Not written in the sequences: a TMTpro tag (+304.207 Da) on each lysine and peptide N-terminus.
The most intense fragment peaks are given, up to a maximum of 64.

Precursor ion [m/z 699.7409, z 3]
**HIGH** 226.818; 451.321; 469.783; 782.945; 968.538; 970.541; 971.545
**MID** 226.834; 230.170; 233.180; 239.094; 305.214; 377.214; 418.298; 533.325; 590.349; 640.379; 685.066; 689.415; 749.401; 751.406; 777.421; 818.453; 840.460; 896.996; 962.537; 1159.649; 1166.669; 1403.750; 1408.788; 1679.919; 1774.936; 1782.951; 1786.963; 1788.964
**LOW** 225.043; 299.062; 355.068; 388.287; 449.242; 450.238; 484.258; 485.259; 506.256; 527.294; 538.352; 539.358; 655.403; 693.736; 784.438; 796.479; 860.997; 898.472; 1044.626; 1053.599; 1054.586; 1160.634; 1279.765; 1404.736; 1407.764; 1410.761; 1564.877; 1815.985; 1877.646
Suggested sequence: LN(+0.98)GVELLDKETTR
Chance of being right: 99%
Modified residues: deamidation on N2
Formula: C79[13C]14H159N19[15N]4O30
Calculated monoisotopic mass: 2096.1974 Da
Bond coverage: 10 of 12
Residues the ladder does not order: T11-R13
Labelled peaks: 377.214 y3; 506.256 y4; 469.783 y5^2+; 527.294 y6^2+; 1166.669 y7; 640.379 y8^2+; 1408.788 y9; 1564.877 y11; 782.945 y11^2+; 1679.919 y12; 840.460 y12^2+; 418.298 b1; 533.325 b2; 590.349 b3; 689.415 b4; 818.453 b5; 1044.626 b7; 1159.649 b8; 796.479 b9^2+; 860.997 b10^2+; 693.736 p-H2O^3+; 305.214 intact tag

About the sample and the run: The protease here was trypsin. Mass spectrometer: Orbitrap Fusion Lumos.